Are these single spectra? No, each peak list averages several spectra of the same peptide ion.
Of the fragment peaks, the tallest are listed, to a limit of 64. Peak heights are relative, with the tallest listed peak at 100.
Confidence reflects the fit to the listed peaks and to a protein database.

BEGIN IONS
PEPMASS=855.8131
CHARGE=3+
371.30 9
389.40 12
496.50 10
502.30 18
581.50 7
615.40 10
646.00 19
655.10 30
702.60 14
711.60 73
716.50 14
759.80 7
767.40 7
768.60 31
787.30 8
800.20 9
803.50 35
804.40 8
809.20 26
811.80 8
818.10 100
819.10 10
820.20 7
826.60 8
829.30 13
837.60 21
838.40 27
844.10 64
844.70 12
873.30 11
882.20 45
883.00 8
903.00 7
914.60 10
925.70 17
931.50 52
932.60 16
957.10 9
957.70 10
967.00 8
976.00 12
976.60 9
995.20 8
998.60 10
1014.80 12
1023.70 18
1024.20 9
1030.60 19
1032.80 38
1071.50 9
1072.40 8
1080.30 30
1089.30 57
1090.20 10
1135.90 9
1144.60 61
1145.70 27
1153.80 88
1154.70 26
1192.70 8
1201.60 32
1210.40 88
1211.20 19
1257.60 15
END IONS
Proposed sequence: TVRPPIQQASTEINVQSTILELK
How sure: near certain, 99%
Molecular formula: C112H193N31O37
Theoretical neutral mass: 2564.4174 Da
Intensity explained: 67%
Cleavages seen: 12 of 22
Source protein: Uncharacterized ubiquitin-like protein C800.12c (SPBC800.12c, Q9HGL0)
Protein's organism: Schizosaccharomyces pombe
Residues the ladder does not order: T1-A9, S10-E12
Assignments:
- b9²⁺, 496.50
- y4, 502.30
- b11-H2O²⁺, 581.50
- y5, 615.40
- b12-H2O²⁺, 646.00
- b12²⁺, 655.10
- b13-H2O²⁺, 702.60
- b13²⁺, 711.60
- y6, 716.50
- b14²⁺, 768.60
- y7, 803.50
- y7+i, 804.40
- b15²⁺, 818.10
- b16²⁺, 882.20
- b17²⁺, 925.70
- y8, 931.50
- y8+i, 932.60
- b18-H2O²⁺, 967.00
- b18²⁺, 976.00
- b19-H2O²⁺, 1023.70
- y9, 1030.60
- b19²⁺, 1032.80
- b20-H2O²⁺, 1080.30
- b20²⁺, 1089.30
- y10, 1144.60
- y10+i, 1145.70
- b21²⁺, 1153.80
- b22²⁺, 1210.40
- y11, 1257.60

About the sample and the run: Sample species: Schizosaccharomyces pombe. The data were collected using CID fragmentation. Low-resolution MS/MS; allow 0.5 m/z on fragment masses.